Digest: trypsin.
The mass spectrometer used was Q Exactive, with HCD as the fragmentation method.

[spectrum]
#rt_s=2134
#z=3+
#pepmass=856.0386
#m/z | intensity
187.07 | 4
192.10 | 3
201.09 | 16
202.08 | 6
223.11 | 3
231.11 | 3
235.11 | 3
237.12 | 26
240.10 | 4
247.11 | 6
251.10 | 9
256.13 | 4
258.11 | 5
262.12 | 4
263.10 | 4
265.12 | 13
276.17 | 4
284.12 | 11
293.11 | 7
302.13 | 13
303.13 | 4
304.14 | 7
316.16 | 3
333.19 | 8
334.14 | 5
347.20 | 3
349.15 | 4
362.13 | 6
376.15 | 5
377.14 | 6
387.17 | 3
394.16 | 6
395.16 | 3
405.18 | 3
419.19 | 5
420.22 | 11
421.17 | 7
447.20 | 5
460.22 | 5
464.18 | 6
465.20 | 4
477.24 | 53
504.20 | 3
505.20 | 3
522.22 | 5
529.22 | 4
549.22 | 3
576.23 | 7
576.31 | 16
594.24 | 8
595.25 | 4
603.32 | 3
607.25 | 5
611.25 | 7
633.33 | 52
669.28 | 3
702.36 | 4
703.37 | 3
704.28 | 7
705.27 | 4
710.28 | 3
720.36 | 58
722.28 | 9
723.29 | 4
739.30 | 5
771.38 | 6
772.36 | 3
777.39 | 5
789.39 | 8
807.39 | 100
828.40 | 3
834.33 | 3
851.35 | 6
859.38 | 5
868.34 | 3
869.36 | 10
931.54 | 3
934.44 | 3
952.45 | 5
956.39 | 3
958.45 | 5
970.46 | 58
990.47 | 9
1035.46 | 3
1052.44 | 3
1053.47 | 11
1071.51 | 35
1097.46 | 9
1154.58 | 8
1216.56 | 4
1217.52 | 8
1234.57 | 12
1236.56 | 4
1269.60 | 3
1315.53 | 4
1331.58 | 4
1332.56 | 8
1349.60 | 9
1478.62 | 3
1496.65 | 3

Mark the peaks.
{"276.17": "y2 +TR", "333.19": "y3 +G", "420.22": "y4 +S", "477.24": "y5 +G", "576.31": "y6 +V", "633.33": "y7 +G", "720.36": "y8 +S", "807.39": "y9 +S", "970.46": "y10 +Y", "1071.51": "y11 +T", "1234.57": "y12 +Y", "1349.60": "y13 +D", "1496.65": "y14 +F", "201.09": "b2 +AE", "302.13": "b3 +T", "465.20": "b4 +Y", "594.24": "b5 +E", "869.36": "b7 +QF", "956.39": "b8 +S", "1217.52": "b10 +NF", "316.16": "y3-17", "702.36": "y8-18", "789.39": "y9-18", "952.45": "y10-18", "1216.56": "y12-18", "1331.58": "y13-18", "284.12": "b3-18", "576.23": "b5-18", "704.28": "b6-18", "705.27": "b6-17", "1052.44": "b9-18", "202.08": "internal-SN", "223.11": "internal-YS-28", "235.11": "internal-FS", "237.12": "internal-TY-28", "240.10": "internal-EQ-18", "247.11": "internal-TY-18", "251.10": "internal-YS", "258.11": "internal-EQ", "262.12": "internal-NF", "263.10": "internal-FD", "265.12": "internal-TY", "293.11": "internal-YE", "349.15": "internal-FSN", "376.15": "internal-ETY-18", "377.14": "internal-NFD", "387.17": "internal-EQF-18", "394.16": "internal-ETY", "395.16": "internal-YSSG", "405.18": "internal-EQF", "421.17": "internal-YEQ", "464.18": "internal-SNFD", "522.22": "internal-TYEQ"}

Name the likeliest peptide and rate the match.
AETYEQFSNFDYTYSSGVGSGTR
Conf.: 99%